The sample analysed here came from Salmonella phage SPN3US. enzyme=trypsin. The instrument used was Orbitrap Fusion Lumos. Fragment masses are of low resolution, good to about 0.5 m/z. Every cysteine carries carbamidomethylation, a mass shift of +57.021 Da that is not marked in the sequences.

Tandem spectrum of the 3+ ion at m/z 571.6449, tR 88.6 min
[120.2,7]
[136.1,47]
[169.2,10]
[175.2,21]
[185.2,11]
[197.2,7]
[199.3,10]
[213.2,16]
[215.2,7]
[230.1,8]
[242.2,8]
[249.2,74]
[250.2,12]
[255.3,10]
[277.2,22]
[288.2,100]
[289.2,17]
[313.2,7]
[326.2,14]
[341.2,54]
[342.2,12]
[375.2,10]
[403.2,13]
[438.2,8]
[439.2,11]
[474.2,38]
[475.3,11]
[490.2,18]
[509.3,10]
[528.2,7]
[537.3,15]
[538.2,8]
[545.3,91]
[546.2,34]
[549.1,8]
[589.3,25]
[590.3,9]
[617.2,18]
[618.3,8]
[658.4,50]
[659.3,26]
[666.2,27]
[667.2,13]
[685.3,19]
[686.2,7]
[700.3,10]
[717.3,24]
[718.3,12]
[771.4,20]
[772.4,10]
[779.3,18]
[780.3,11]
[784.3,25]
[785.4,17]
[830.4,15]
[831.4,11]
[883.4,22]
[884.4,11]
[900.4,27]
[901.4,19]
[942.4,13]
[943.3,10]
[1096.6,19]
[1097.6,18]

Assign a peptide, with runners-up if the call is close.
LYPDQPVEILAADLR
Assignment confidence: 0.99

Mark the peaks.
136.1	Y immonium
175.2	y1
249.2	a2
277.2	b2
288.2	y2
403.2	y3
474.2	y4
475.3	y4 M+1
545.3	y5
546.2	y5 M+1
549.1	y10(2+)
589.3	a5
617.2	b5
618.3	b5 M+1
658.4	y6
659.3	y6 M+1
771.4	y7
772.4	y7 M+1
900.4	y8
901.4	y8 M+1
942.4	b8
1096.6	y10

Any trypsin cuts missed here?
Missed sites: 0.

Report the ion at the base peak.
m/z 288.2: y2, the last 2 residues (LR), charge 1+.

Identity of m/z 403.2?
m/z 403.2, ion y3, the last 3 residues (DLR), charge 1+.